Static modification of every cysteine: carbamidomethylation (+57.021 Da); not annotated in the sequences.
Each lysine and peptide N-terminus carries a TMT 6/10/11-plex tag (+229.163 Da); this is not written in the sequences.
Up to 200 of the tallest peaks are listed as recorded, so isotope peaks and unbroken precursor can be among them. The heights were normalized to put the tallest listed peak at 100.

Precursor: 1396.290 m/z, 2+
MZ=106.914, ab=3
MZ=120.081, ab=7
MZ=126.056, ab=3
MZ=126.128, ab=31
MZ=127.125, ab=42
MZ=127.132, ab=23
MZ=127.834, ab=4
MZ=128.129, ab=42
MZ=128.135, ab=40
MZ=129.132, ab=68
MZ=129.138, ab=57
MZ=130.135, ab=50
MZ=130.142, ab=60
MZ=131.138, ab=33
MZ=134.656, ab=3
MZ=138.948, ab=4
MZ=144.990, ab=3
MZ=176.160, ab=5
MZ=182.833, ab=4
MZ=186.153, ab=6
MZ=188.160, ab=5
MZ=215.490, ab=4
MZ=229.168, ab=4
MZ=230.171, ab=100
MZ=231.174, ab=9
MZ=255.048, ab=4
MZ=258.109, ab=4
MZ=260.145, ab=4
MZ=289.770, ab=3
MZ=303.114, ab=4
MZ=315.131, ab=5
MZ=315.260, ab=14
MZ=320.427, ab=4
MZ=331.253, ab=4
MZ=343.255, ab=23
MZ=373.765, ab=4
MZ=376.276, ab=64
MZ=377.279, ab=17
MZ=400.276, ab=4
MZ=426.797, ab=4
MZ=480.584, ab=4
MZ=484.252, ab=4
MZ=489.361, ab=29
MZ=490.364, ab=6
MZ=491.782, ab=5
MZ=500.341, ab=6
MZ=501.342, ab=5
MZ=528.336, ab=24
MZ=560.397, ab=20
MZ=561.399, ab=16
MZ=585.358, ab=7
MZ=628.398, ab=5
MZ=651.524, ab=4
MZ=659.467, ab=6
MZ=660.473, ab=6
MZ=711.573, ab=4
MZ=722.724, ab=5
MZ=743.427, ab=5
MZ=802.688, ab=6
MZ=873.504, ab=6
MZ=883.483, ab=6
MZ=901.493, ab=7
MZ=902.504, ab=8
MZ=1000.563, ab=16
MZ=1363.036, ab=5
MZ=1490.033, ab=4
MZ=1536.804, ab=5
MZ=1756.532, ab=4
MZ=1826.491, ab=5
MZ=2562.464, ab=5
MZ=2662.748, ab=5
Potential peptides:
1. IGQGASGTVFTATDVALGQEVAIK - probable
Mods: only the fixed ones
Calculated mass: 2790.5533 Da
Share of listed intensity explained: 82%
Bonds covered: 11 of 23
Protein's organism: Mus musculus
Order taken from the database: A5-S6, G7-T8, F10-E20
Peak assignments: imm F at 120.081 | reporter at 126.128 | reporter at 127.125 | reporter at 127.132 | reporter at 128.129 | reporter at 128.135 | reporter at 129.132 | reporter at 129.138 | reporter at 130.135 | reporter at 130.142 | reporter at 131.138 | tag ion at 230.171 | tag ion M+1 at 231.174 | internal QE at 258.109 | internal GQE at 315.131 | a1 at 315.260 | b1 at 343.255 | y1 at 376.276 | y1 M+1 at 377.279 | b2 at 400.276 | y2 at 489.361 | y2 M+1 at 490.364 | a3 at 500.341 | b3 at 528.336 | y3 at 560.397 | b4 at 585.358 | y4 at 659.467 | b6 at 743.427 | a8 at 873.504 | b8-H2O at 883.483 | b8 at 901.493 | b9 at 1000.563

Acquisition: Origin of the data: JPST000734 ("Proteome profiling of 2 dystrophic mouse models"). In terms of species, the sample is from Mus musculus. Sample details: strain: C57BL/6 background; material: tibialis anterior muscle; health: mixed: healthy and Duchenne muscular dystrophy models; time: 16 weeks of age; multiplexed genotypes: wild type, mdx, mdx52 (3 mice each); fraction: IEF fraction 41. Protease: trypsin. The spectra come from Q Exactive, and fragmentation was by HCD.